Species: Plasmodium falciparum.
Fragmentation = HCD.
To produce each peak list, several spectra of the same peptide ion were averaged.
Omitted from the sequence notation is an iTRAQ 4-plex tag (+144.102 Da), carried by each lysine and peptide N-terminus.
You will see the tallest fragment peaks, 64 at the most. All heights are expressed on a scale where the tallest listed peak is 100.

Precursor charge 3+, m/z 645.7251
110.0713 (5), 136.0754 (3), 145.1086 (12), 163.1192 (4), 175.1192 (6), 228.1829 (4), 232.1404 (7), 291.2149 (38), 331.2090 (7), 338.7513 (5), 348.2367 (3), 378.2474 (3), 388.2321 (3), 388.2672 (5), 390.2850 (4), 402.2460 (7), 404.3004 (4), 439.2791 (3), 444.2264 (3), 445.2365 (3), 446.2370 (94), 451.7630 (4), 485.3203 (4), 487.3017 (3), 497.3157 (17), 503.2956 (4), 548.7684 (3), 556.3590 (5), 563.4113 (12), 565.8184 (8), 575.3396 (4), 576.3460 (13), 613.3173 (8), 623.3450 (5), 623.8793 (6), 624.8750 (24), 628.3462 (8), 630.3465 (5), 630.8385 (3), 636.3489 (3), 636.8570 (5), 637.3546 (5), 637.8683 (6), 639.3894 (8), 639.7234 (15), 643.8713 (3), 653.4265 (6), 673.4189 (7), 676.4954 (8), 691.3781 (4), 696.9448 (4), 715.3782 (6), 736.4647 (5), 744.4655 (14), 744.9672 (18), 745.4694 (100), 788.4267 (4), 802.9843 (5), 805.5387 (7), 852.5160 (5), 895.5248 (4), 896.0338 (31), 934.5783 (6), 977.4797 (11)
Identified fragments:
ion	m/z
y1 +K	291.2149
y2 +K	563.4113
y3 +I	676.4954
y3++	338.7513
y4 +E	805.5387
y5 +E	934.5783
y7++ +KV	653.4265
y8++ +S	696.9448
y9++ +P	745.4694
y9+++	497.3157
y10++ +D	802.9843
y11++ +V	852.5160
b1 +S	232.1404
b2 +V	331.2090
b3 +D	446.2370
b6++ +PSK	451.7630
b8++ +VE	565.8184
y9-H2O++	736.4647
p-H2O+++	639.7234
int PSKV	556.3590
intact tag	145.1086
Leading candidate: SVDPSKVEEIKK (confidence 0.99)
Modified residues: only the fixed ones | Molecular formula: C75[13C]12H151N19[15N]4O25 | Calculated monoisotopic mass: 1934.1535 Da | Intensity explained: 57% | Bonds covered: 11 of 11 | Protein match: Pyridoxal 5'-phosphate synthase subunit Pdx1 (pdx1, C6KT50) | Residues: 63-74 | Organism: Plasmodium falciparum | Residues whose order the peaks leave open: none